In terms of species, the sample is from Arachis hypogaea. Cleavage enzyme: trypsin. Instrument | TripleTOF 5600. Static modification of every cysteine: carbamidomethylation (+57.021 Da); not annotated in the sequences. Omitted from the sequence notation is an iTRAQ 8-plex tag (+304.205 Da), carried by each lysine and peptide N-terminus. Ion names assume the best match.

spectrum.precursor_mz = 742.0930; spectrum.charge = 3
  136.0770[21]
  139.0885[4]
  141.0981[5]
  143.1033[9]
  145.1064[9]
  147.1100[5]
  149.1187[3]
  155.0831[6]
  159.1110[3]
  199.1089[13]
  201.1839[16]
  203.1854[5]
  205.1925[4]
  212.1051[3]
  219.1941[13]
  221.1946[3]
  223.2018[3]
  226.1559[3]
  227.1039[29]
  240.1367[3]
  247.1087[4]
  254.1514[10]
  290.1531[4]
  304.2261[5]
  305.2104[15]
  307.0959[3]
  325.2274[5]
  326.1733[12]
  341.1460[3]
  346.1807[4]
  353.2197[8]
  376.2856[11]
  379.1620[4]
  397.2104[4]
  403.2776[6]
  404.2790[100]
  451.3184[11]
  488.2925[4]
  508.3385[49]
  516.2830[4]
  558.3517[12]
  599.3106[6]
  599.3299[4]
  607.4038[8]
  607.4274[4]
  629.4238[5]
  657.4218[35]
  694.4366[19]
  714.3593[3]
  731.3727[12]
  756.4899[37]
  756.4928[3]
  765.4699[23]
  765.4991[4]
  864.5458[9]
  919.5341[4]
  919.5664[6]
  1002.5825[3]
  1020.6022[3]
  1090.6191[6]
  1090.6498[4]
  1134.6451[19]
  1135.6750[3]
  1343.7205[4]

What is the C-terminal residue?
Lysine (K)

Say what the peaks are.
136.08 [Imm-Y], 155.08 [PG internal], 199.11 [PE-CO internal], 227.10 [PE internal], 254.15 [PGV internal], 305.21 [whole tag], 326.17 [PEV internal], 341.15 [NPE internal], 353.22 [PGVV internal], 376.29 [a1], 379.16 [YTN internal], 397.21 [PEVA internal], 404.28 [b1], 451.32 [y1], 488.29 [y7-H2O^2], 508.34 [y2], 516.28 [PGVVY internal], 558.35 [b3], 607.40 [y3], 629.42 [a4], 657.42 [b4], 694.44 [y4], 756.49 [b5], 765.47 [y5], 864.55 [y6], 919.57 [b6], 1002.58 [b7-H2O], 1020.60 [b7], 1090.65 [y8], 1134.65 [b8], 1343.72 [b10-NH3]

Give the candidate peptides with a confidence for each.
1) VPGVVYTNPEVASVGK, confident

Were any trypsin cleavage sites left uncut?
None present.

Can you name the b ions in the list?
b1, b3, b4, b5, b6, b7 and b8.

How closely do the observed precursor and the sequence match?
Referenced to the computed m/z of 742.0981, the error is -6.9 ppm.